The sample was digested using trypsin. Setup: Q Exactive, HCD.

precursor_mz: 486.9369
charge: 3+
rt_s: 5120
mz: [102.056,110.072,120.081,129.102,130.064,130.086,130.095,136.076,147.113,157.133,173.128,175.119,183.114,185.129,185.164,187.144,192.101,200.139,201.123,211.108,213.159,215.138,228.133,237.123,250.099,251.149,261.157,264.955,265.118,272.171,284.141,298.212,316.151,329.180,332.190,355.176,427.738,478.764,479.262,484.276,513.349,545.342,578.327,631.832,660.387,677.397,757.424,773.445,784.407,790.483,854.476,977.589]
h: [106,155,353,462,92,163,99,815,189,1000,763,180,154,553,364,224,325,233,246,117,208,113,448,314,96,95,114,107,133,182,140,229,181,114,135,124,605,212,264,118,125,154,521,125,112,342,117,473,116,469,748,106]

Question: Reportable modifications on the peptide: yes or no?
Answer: None to report.

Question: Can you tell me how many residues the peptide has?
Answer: Residue count: 12.

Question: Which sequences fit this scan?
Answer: YTINIPEDLKPR (almost certain)

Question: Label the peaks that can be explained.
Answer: imm. E at 102.056; imm. Y at 136.076; y1 at 175.119; a2 at 237.123; b2 at 265.118; y2 at 272.171; int TIN at 329.180; y7++ at 427.738; y8++ at 484.276; y4 at 513.349; y6 at 757.424; y7 at 854.476
Looks chimeric with: AILVVFANK [z=2] - y1 at 147.113; b2 at 185.129; y2 at 261.157; b3 at 298.212; y3 at 332.190; y4 at 479.262; y5 at 578.327; y6 at 677.397; y7 at 790.483